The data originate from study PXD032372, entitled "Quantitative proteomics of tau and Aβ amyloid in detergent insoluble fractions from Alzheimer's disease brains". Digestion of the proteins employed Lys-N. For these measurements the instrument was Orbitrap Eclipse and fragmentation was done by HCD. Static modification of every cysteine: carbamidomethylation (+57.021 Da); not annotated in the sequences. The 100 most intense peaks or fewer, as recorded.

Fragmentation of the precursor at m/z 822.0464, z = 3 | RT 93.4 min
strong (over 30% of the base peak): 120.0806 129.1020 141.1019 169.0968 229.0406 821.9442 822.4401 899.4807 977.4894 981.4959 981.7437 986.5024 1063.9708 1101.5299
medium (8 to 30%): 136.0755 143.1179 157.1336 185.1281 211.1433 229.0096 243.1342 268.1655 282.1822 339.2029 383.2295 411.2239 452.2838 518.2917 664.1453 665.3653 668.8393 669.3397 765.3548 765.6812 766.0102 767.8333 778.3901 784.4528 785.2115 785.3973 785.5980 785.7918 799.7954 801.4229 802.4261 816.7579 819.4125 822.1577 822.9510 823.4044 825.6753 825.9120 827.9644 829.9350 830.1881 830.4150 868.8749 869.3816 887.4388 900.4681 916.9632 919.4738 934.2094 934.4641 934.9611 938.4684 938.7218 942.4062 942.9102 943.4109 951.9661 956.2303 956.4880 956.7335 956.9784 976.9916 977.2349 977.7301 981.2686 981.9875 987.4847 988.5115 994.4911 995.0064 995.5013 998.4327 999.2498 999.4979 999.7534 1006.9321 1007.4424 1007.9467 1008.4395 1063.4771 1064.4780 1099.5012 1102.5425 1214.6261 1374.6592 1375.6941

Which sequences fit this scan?
GLPALEFSDCCLDSPHFRETL
Assignment confidence: 0.99

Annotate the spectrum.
{"120.0806": "Imm-F", "143.1179": "a2", "268.1655": "b3", "282.1822": "internal LPA", "339.2029": "b4", "411.2239": "internal PALE", "452.2838": "b5", "518.2917": "y4", "665.3653": "y5", "767.8333": "y12^2", "785.3973": "y6-NH3", "802.4261": "y6", "868.8749": "y14^2", "869.3816": "y14^2 iso1", "899.4807": "y7", "942.4062": "y15^2", "942.9102": "y15^2 iso1", "943.4109": "y15^2 iso2", "986.5024": "y8", "998.4327": "y16-NH3^2", "1006.9321": "y16^2", "1007.4424": "y16^2 iso1", "1007.9467": "y16^2 iso2", "1008.4395": "y16^2 iso3", "1063.4771": "y17^2", "1101.5299": "y9", "1102.5425": "y9 iso1", "1214.6261": "y10", "1374.6592": "y11"}